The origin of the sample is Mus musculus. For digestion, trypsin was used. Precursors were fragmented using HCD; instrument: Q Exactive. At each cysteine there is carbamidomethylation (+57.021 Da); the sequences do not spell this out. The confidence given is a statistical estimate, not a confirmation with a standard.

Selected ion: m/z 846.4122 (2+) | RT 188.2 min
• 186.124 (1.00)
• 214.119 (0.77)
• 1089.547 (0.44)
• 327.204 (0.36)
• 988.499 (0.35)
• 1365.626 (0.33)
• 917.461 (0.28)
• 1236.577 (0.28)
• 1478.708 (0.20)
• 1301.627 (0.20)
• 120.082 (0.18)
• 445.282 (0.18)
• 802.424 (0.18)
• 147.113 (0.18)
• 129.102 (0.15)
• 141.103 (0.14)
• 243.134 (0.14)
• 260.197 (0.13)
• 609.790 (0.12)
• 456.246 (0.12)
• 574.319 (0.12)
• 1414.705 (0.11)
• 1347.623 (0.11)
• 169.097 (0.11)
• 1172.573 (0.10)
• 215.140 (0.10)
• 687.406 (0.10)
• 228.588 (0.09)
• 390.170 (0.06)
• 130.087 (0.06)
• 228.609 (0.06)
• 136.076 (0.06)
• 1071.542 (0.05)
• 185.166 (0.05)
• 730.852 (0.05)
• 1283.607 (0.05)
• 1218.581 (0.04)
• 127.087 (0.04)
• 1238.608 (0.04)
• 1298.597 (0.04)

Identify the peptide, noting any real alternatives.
{"NVLEM[+15.9949]TADDLENALK": "99%"}

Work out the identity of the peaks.
y1-H2O at 129.102, y1-NH3 at 130.087, y1 at 147.113, a2 at 186.124, b2 at 214.119, int(LE-CO) at 215.140, int(LE) at 243.134, y2 at 260.197, b3 at 327.204, int(LEM[+15.9949]) at 390.170, y4 at 445.282, b4 at 456.246, y5 at 574.319, y11-H2O²⁺ at 609.790, y6 at 687.406, y13-H2O²⁺ at 730.852, y8 at 917.461, y9 at 988.499, y10-H2O at 1071.542, y10 at 1089.547, y11-H2O at 1218.581, y11 at 1236.577, y12-CH4SO at 1301.627, y12-H2O at 1347.623, y12 at 1365.626, y13-CH4SO at 1414.705, y13 at 1478.708

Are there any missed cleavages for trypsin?
There are none.

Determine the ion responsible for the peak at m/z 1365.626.
At m/z 1365.626 the ion is y12, which denotes the last 12 residues (EMTADDLENALK), charge 1+.

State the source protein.
UDP-glucuronosyltransferase 1A7 (Ugt1a7, Q6ZQM8), residues 412 to 426 (not unique: other genes encoding it, 10).